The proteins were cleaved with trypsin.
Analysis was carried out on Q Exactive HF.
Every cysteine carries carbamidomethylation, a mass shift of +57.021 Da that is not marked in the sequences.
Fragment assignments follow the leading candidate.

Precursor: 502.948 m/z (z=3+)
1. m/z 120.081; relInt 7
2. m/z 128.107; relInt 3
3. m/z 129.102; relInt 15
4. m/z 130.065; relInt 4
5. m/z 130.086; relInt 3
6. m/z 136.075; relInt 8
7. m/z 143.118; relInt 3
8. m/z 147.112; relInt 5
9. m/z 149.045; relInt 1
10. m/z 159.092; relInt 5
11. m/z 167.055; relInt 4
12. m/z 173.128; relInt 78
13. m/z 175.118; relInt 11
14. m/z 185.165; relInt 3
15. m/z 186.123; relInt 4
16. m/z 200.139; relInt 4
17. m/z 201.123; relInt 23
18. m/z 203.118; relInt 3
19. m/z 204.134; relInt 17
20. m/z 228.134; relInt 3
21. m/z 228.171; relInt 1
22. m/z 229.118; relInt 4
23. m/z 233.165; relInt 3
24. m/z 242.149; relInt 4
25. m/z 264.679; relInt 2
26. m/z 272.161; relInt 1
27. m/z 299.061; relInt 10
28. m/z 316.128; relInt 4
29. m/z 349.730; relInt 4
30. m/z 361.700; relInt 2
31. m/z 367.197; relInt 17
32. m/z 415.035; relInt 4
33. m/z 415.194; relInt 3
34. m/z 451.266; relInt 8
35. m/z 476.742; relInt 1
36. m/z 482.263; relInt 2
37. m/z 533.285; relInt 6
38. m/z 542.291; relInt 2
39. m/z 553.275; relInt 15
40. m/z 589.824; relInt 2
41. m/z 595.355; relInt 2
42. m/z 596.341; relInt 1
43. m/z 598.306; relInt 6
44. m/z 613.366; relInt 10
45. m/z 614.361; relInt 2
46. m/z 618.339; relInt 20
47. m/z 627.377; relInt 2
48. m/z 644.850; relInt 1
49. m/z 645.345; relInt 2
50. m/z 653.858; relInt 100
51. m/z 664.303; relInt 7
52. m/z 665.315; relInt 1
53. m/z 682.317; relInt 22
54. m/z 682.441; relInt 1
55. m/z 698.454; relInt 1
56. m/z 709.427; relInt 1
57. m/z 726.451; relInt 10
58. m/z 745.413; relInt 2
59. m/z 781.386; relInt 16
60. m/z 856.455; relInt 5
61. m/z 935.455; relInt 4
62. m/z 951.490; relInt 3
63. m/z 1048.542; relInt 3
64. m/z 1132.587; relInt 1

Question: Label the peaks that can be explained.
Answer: 147.112 -> y1 +K; 204.134 -> y2 +G; 367.197 -> y3 +Y; 553.275 -> y4 +W; 682.317 -> y5 +E; 781.386 -> y6 +V; 951.490 -> y8 +GL; 228.171 -> b2 +VK; 613.366 -> b6; 726.451 -> b7 +L; 129.102 -> y1-H2O; 130.086 -> y1-NH3; 186.123 -> y2-H2O; 664.303 -> y5-H2O; 595.355 -> b6-H2O; 596.341 -> b6-NH3; 709.427 -> b7-NH3; 698.454 -> a7; 272.161 -> internal ITG; 415.194 -> internal VEW; 136.075 -> Imm-Y; 159.092 -> Imm-W

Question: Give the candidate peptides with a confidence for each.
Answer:
1) VKNITGLVEWYGK (prob. 0.99)

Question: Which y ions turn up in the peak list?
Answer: y1, y2, y3, y4, y5, y6 and y8.

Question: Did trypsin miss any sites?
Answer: No cut occurred after K2, so the count is 1.